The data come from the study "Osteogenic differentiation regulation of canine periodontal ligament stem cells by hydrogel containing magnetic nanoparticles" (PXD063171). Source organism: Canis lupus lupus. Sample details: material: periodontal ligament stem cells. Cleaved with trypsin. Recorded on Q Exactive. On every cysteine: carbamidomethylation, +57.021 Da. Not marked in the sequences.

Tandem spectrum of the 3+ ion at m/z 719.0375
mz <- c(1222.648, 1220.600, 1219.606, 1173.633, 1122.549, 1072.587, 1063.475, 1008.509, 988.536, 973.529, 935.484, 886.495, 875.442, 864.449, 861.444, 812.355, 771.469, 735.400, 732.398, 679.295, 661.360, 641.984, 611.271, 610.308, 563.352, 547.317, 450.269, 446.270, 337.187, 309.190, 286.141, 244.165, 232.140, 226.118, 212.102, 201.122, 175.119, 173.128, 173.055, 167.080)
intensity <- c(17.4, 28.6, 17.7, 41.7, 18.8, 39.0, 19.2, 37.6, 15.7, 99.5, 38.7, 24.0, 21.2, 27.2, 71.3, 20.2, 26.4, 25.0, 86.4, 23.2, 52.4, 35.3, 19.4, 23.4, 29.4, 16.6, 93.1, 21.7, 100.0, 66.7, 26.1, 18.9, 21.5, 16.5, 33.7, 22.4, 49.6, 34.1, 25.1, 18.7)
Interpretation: QGEGSPQAGAVTVSDIQELIR
Conf.: probable
Modifications: none
Calculated mass: 2154.0917 Da
Error: -0.5 ppm
Matched intensity: 21%
Bonds covered: 7 of 20
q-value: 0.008
Protein match: 26S proteasome non-ATPase regulatory subunit 9 (PSMD9, A0A8C0Z089)
Organism: Canis lupus
Residues the ladder does not order: Q1-G9, A10-V11, I16-I20
Peak annotations: 175.12: y1 +R, 771.47: y6, 886.50: y7 +D, 973.53: y8 +S, 1072.59: y9 +V, 1173.63: y10 +T, 812.36: b9